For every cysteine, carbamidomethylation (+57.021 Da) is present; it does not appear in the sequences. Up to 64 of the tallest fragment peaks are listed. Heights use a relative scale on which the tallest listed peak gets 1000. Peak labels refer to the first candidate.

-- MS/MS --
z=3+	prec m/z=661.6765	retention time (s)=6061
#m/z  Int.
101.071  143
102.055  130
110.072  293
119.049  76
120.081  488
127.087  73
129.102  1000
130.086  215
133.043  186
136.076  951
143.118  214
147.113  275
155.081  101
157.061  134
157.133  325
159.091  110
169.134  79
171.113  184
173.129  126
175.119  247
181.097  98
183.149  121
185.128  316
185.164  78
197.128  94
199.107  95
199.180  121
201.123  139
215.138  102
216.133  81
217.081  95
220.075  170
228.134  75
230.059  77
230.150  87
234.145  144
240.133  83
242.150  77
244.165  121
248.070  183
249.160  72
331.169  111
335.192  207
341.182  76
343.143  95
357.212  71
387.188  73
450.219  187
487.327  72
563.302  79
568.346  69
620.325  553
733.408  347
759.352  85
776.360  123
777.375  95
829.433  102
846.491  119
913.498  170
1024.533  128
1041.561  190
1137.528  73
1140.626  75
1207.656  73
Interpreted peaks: 147.113 -> y1+, 234.145 -> y2+, 335.192 -> y3+, 450.219 -> y4+, 563.302 -> y5+, 620.325 -> y6+, 733.408 -> y7+, 846.491 -> y8+, 1207.656 -> y11+, 248.070 -> b2+, 776.360 -> b7+, 1137.528 -> b10+, 129.102 -> y1-H2O+, 130.086 -> y1-NH3+, 216.133 -> y2-H2O+, 230.059 -> b2-H2O+, 343.143 -> b3-H2O+, 133.043 -> a1+, 220.075 -> a2+, 387.188 -> GIDT internal, 102.055 -> imm E, 136.076 -> imm Y
Top candidate: CSLGTKEPTYLLGIDTSK (confidence 99%)
Modified residues: only the fixed ones; Formula: C86H143N21O30S; Calculated mass: 1982.0030 Da; Precursor error: +2.3 ppm; Matched intensity: 49%; Cleavages seen: 10 of 17; Source protein: WD repeat-containing protein 89 (WDR89, Q96FK6); Position in protein: 16-33; Protein's organism: Homo sapiens; Residues the ladder does not order: C1-S2, L3-E7, P8-Y10

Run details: Taxon: Homo sapiens. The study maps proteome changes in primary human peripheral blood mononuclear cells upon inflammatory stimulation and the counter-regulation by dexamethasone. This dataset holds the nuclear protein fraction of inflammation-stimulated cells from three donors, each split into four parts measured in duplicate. The sample: material: peripheral blood mononuclear cells; treatment: inflammatory stimulation; extract: nuclear proteins; method: Q Exactive LC-MS/MS. Protease: trypsin. Frag. method: HCD.